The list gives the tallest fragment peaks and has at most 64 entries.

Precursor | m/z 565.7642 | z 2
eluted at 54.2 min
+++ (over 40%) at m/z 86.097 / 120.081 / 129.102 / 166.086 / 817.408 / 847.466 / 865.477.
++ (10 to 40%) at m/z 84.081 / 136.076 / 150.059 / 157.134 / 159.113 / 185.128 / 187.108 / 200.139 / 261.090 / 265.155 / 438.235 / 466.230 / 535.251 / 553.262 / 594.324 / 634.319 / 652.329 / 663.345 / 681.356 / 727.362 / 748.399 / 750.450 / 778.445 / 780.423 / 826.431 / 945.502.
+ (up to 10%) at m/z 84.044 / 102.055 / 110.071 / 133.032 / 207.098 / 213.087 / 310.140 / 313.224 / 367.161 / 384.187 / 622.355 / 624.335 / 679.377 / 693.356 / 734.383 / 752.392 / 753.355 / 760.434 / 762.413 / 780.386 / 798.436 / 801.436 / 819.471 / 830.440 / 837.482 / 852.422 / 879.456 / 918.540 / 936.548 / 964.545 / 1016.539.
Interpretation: KAQDFYVEM
Match probability: 90%
Modifications: none | Monoisotopic mass: 1129.5114 Da | Share of listed intensity explained: 15% | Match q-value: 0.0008 | Protein match: Ankyrin repeat domain-containing protein 13B (ANKRD13B, Q86YJ7) | Location: 125-133 | Protein's organism: Homo sapiens | Precursor neutral mass: 1129.514 Da | Order not fixed by the main ion series: K1-A2, Q3-Y6
Marked peaks:
y1: 150.06
b2: 200.14
b6: 753.36
b7: 852.42
y2-18: 261.09
Imm-E-18: 84.04
Imm-K-17: 84.08
Imm-E: 102.06
Imm-F: 120.08
Imm-Y: 136.08

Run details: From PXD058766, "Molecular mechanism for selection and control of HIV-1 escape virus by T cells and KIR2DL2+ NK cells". The study's record names Homo sapiens and Human immunodeficiency virus 1. Peptides analyzed as is, no protease digest. For these measurements the instrument was Q Exactive HF.